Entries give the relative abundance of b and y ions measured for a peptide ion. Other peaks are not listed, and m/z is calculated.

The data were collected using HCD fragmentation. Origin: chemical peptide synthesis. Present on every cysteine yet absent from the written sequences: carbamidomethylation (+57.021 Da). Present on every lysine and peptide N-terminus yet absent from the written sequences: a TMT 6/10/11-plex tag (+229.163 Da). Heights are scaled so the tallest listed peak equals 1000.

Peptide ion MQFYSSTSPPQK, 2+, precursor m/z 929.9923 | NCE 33
361.211|250 b1,
376.276|250 y1,
489.269|310 b2,
504.334|50 y2,
601.387|180 y3,
636.338|240 b3,
698.440|1000 y4,
785.472|180 y5,
799.401|200 b4,
886.433|120 b5,
1060.584|140 y8,
1074.513|120 b7,
1161.545|230 b8,
1223.647|70 y9,
1370.715|50 y10,
1483.709|20 b11,
1498.774|30 y11

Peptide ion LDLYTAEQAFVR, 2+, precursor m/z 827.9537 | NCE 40
175.119|550 y1,
274.187|70 y2,
343.254|240 b1,
421.256|70 y3,
458.281|1000 b2,
492.293|80 y4,
571.365|320 b3,
620.352|250 y5,
734.429|290 b4,
749.394|50 y6,
820.431|90 y7,
835.476|230 b5,
906.513|190 b6,
921.479|110 y8,
1035.556|200 b7,
1084.542|120 y9,
1163.615|80 b8,
1197.626|300 y10,
1234.652|50 b9,
1312.653|120 y11,
1381.720|10 b10

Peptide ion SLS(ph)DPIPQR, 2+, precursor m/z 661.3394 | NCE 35
175.119|130 y1,
317.202|70 b1,
400.230|120 y3,
430.286|40 b2,
610.367|1000 y5,
712.312|60 b4,
725.394|10 y6,
922.448|10 b6

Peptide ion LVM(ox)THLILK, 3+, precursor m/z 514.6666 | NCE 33
343.254|30 b1,
376.276|440 y1,
414.236|870 b5²⁺,
426.797|90 y5²⁺,
442.323|70 b2,
470.778|450 b6²⁺,
477.321|10 y6²⁺,
489.360|1000 y2,
527.320|170 b7²⁺,
583.862|30 b8²⁺,
589.358|90 b3,
600.373|10 y8²⁺,
602.444|960 y3,
690.406|180 b4,
715.528|410 y4,
827.465|50 b5,
852.587|10 y5